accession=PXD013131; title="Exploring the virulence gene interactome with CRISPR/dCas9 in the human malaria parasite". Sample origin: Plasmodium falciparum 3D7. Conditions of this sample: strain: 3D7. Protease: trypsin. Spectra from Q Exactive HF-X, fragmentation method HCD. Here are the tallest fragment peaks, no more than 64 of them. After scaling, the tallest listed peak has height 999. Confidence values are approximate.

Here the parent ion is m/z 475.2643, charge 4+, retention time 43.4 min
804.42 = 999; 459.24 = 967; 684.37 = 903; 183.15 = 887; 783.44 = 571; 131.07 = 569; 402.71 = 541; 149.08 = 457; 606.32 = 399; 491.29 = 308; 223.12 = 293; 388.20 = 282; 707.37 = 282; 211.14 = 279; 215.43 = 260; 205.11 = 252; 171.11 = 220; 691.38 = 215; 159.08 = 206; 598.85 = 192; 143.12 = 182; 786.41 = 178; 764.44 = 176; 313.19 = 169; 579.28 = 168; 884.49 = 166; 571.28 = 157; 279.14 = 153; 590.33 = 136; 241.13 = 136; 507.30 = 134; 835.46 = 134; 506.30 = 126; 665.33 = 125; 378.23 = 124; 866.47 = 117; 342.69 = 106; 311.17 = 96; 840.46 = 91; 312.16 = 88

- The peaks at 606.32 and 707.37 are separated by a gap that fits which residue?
  That is a gap of 101.05, so it matches threonine (T) (residue mass 101.05).

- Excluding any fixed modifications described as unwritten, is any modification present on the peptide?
  No reportable modification.

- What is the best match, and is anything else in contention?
  IGRIEDVTPIPTDSTRK
Confidence: 0.99

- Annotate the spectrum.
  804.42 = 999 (y7); 459.24 = 967 (?); 684.37 = 903 (b6); 183.15 = 887 (internal-PI-CO); 783.44 = 571 (b7); 131.07 = 569 (?); 402.71 = 541 (y7 2+); 149.08 = 457 (?); 606.32 = 399 (y5); 491.29 = 308 (y4); 223.12 = 293 (?); 388.20 = 282 (?); 707.37 = 282 (y6); 211.14 = 279 (internal-PI); 215.43 = 260 (?); 205.11 = 252 (?); 171.11 = 220 (b2); 691.38 = 215 (?); 159.08 = 206 (?); 598.85 = 192 (?); 143.12 = 182 (a2); 786.41 = 178 (y14 2+); 764.44 = 176 (?); 313.19 = 169 (?); 579.28 = 168 (?); 884.49 = 166 (b8); 571.28 = 157 (?); 279.14 = 153 (?); 590.33 = 136 (?); 241.13 = 136 (?); 507.30 = 134 (?); 835.46 = 134 (?); 506.30 = 126 (?); 665.33 = 125 (?); 378.23 = 124 (?); 866.47 = 117 (b8-H2O); 342.69 = 106 (b6 2+); 311.17 = 96 (?); 840.46 = 91 (?); 312.16 = 88 (?)

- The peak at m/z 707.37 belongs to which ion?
  Peak m/z 707.37 -> y6: the last 6 residues (TDSTRK), charge 1+.

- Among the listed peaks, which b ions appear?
  b2, b6, b7 and b8.

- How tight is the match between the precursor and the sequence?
  From the calculated m/z, 475.2640, an error of +0.6 ppm follows.

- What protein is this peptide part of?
  40S ribosomal protein S11 (PF3D7_0516200, A0A5K1K925), residues 126 to 142.